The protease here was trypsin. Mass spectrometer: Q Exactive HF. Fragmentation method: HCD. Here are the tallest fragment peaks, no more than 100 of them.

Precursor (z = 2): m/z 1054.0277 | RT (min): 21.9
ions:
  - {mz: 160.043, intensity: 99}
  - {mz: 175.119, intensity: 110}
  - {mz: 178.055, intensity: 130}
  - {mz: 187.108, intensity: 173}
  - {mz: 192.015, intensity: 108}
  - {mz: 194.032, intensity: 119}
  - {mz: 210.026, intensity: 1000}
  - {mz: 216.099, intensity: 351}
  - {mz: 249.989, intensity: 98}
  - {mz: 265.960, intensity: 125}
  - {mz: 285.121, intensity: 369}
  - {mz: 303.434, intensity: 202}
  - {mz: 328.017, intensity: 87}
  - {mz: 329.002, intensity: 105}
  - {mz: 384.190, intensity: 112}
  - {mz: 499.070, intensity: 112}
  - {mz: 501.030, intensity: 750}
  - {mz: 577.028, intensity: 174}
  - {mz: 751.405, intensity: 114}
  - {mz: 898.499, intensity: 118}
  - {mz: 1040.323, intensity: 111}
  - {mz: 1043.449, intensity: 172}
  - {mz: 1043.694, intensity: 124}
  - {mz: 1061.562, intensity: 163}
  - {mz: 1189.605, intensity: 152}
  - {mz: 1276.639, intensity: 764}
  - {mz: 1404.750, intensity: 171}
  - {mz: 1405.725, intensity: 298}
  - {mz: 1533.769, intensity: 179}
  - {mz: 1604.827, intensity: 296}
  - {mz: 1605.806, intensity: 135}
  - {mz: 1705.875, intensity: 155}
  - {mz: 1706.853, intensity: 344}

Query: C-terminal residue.
Arginine, R.

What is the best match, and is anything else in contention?
- NTSVTAEKSQYFNTFTLR [confident]

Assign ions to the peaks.
175.119 = y1, 751.405 = y6, 1061.562 = y8, 1189.605 = y9, 1276.639 = y10, 1404.750 = y11, 1533.769 = y12, 1604.827 = y13, 1705.875 = y14, 216.099 = b2, 285.121 = b3-H2O, 384.190 = b4-H2O

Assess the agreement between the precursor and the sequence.
The m/z calculates to 1054.0264, so the error is +1.3 ppm.

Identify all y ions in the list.
y1, y6, y8, y9, y10, y11, y12, y13 and y14.

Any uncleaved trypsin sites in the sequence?
The count is 1, after K8.